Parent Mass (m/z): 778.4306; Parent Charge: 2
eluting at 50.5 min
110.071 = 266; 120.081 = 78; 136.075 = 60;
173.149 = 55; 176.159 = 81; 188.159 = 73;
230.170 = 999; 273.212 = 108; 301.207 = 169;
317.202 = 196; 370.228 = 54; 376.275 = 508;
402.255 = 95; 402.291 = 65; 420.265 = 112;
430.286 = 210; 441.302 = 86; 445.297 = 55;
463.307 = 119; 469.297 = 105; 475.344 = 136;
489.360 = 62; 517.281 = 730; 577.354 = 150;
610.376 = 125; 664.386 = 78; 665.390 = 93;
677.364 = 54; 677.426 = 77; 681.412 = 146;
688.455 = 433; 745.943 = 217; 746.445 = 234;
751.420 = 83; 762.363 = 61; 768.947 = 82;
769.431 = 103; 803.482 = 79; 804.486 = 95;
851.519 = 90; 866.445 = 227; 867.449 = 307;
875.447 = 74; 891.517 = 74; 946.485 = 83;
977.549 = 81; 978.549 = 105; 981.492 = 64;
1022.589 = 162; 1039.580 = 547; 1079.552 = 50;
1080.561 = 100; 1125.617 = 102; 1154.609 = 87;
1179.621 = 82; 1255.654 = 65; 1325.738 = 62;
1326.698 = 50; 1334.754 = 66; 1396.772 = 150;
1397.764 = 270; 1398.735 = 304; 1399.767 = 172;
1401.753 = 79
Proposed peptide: (+229.16)-ATN(+0.98)GMGLAFSK(+229.16), probability 0.99
Modifications: a TMT 6/10/11-plex tag on the N-terminus, deamidation on N3 and a TMT 6/10/11-plex tag on K11
Theoretical neutral mass: 1554.8482 Da
Precursor mass error: -1.0 ppm
Share of listed intensity explained: 43%
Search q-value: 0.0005
Protein match: Cytochrome P450 2C37 (Cyp2c37, P56654)
Protein positions: 106-116
Taxon: Mus musculus
Observed mass: 1554.847 Da
Assigned peaks:
  376.275 y1 +K(+229.16)
  463.307 y2 +S
  610.376 y3 +F
  681.412 y4 +A
  851.519 y6 +GL
  1039.580 y8 +GM
  1154.609 y9 +N(+0.98)
  1255.654 y10 +T
  301.207 b1 +(+229.16)-A
  402.255 b2 +T
  517.281 b3 +N(+0.98)
  762.363 b6 +GMG
  875.447 b7 +L
  946.485 b8 +A
  445.297 y2-H2O
  664.386 y4-NH3
  273.212 a1
  769.431 precursor-H2O^2
  120.081 immonium F
  230.170 whole tag

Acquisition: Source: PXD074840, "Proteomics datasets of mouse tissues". Derived from Mus musculus. Sample details: strain: C57BL/6N; sex: male and female mixed in TMT set. Proteins were subjected to digestion with trypsin. Tandem mass spectra were obtained on Orbitrap Exploris 240 by means of HCD fragmentation.